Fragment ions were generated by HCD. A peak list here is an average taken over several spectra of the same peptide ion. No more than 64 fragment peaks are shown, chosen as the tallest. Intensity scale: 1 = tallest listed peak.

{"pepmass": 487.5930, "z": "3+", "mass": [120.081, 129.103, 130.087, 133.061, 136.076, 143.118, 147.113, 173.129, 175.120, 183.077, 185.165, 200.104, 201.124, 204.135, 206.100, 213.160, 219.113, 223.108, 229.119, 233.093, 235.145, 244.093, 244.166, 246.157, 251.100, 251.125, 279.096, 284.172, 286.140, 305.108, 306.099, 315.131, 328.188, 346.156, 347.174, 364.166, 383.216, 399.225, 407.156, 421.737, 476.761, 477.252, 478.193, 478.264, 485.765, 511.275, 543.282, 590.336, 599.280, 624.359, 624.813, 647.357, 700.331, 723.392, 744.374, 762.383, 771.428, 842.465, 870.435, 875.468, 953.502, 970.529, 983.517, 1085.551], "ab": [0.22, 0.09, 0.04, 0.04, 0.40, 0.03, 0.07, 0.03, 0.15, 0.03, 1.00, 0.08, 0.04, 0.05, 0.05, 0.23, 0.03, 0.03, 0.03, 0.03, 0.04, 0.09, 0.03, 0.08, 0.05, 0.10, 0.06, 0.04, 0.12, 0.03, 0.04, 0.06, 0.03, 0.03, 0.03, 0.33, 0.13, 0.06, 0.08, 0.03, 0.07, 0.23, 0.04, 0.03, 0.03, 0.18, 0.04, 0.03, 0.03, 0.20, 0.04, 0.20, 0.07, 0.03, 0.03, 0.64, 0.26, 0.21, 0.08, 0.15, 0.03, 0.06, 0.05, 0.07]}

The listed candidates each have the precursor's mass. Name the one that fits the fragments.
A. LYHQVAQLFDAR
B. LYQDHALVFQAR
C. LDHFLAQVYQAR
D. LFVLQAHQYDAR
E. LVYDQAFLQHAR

Result: E, LVYDQAFLQHAR. Ion matches (b and y): 4 for A, 2 for B, 3 for C, 2 for D and 14 for E.

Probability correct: 99%
Explained peaks: 185.165 a2, 136.076 Y immonium, 771.428 y6, 213.160 b2, 477.252 y8-NH3²⁺, 120.081 F immonium, 842.465 y7, 624.359 y5, 511.275 y4, 175.120 y1, 383.216 y3, 244.093 DQ internal, 200.104 QA internal, 246.157 y2, 407.156 YDQ internal, 1085.551 y9, 315.131 DQA internal, 279.096 YD internal, 970.529 y8, 251.100 YD-CO internal, 543.282 y9²⁺, 478.193 YDQA internal, 624.813 y10²⁺, 953.502 y8-NH3, 347.174 QAF internal, 219.113 AF internal, 485.765 y8²⁺, 421.737 y7²⁺